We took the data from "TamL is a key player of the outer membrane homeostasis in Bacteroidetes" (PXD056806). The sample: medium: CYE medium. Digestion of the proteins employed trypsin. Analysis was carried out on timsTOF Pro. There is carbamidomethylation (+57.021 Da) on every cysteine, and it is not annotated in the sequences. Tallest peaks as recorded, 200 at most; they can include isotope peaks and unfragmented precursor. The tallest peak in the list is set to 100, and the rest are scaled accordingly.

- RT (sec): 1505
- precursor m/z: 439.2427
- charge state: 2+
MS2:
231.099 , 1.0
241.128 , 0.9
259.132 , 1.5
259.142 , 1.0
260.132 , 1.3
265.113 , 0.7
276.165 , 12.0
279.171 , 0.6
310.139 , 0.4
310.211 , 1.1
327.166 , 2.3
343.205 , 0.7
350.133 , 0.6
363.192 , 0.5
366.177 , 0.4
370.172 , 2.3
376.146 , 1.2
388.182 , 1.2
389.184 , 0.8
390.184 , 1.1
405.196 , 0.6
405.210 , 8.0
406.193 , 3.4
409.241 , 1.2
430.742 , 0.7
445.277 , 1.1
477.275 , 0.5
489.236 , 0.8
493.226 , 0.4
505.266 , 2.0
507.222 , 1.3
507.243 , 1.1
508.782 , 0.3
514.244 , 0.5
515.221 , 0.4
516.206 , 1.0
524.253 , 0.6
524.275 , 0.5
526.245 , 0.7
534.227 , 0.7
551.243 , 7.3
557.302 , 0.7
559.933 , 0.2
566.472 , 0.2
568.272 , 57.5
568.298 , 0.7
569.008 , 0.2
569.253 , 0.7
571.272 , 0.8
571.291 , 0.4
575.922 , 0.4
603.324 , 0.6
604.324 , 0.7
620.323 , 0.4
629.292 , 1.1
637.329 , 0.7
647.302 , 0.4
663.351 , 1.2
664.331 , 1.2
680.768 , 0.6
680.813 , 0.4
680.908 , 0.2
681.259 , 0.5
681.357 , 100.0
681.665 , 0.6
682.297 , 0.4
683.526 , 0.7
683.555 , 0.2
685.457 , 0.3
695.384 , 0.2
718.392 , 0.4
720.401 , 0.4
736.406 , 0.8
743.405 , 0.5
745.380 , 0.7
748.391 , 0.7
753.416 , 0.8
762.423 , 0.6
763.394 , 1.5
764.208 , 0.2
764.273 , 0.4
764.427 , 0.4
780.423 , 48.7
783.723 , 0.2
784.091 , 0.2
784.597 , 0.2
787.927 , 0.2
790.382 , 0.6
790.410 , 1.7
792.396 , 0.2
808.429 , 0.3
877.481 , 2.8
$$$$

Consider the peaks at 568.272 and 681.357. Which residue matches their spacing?
A gap of 113.085 fits leucine or isoleucine (L/I), residue mass 113.084.

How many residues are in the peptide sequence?
The peptide is 7 residues long.

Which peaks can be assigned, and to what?
231.099 = int ET | 259.142 = y2-NH3 | 276.165 = y2 | 310.211 = b3 | 388.182 = y3-NH3 | 405.210 = y3 | 406.193 = int IYE | 505.266 = int VIYE | 507.243 = int IYET | 551.243 = y4-NH3 | 568.272 = y4 | 663.351 = y5-H2O | 664.331 = y5-NH3 | 681.357 = y5 | 762.423 = y6-H2O | 763.394 = y6-NH3 | 780.423 = y6 | 877.481 = precursor

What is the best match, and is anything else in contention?
PVIYETR [almost certain, 99%]

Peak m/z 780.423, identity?
It is y6 at m/z 780.423: the last 6 residues (VIYETR), charge 1+.

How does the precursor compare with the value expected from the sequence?
The theoretical value, m/z 439.2425, yields a relative error of +0.4 ppm.

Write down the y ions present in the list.
y2, y3, y4, y5 and y6.